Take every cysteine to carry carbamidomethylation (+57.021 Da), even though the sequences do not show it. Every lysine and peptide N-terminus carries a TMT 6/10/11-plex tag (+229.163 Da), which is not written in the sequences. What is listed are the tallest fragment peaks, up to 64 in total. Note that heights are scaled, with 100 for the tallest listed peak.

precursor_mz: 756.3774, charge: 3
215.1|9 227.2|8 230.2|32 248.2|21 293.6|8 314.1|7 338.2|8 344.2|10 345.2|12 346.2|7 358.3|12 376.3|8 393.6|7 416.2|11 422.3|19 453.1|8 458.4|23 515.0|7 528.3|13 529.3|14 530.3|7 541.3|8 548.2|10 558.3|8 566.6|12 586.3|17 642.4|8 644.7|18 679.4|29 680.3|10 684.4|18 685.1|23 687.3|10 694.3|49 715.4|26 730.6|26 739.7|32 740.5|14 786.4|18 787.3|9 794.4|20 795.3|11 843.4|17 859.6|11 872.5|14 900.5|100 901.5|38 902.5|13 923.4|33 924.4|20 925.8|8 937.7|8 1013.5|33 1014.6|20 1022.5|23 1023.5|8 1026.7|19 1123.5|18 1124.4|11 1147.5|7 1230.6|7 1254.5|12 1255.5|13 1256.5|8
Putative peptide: DIQEAGGIMTVEDLNNYR - 99%
Modified residues: only the fixed ones
Formula: C93[13C]4H156N25[15N]O34S
Monoisotopic mass: 2266.1103 Da
Error: +0.1 ppm
Bonds covered: 14 of 17
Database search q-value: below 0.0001
Protein: Glutathione hydrolase 1 proenzyme (Ggt1, Q60928)
Residues: 239-256
Precursor neutral mass: 2266.110 Da
Fragment ions: y2 +YR at 338.2 | y5 +LNN at 679.4 | y6 +D at 794.4 | y7 +E at 923.4 | y8 +V at 1022.5 | y9 +T at 1123.5 | y10 +M at 1254.5 | y11^2 +I at 684.4 | b1 +D at 345.2 | b2 +I at 458.4 | b3 +Q at 586.3 | b4 +E at 715.4 | b4^2 at 358.3 | b5 +A at 786.4 | b6 +G at 843.4 | b7 +G at 900.5 | b8 +I at 1013.5 | y4-H2O at 548.2 | a3 at 558.3 | a7 at 872.5 | y5 iso1 at 680.3 | b5 iso1 at 787.3 | y6 iso1 at 795.3 | b7 iso1 at 901.5 | y7 iso1 at 924.4 | b8 iso1 at 1014.6 | y8 iso1 at 1023.5 | y9 iso1 at 1124.4

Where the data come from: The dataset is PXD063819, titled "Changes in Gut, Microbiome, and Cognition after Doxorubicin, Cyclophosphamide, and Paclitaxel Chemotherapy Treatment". Sample from Mus musculus. Mice were treated with chemotherapy (doxorubicin, cyclophosphamide and paclitaxel) to relate intestinal inflammation, gut microbiome changes and cognitive changes. Proteins were quantified in one TMT multiplex combining treated and control samples, split into basic-pH super-fractions. The protein sample was treated with trypsin for digestion. These spectra were measured on Orbitrap Eclipse. MS2 resolution: low (0.5 m/z tolerance).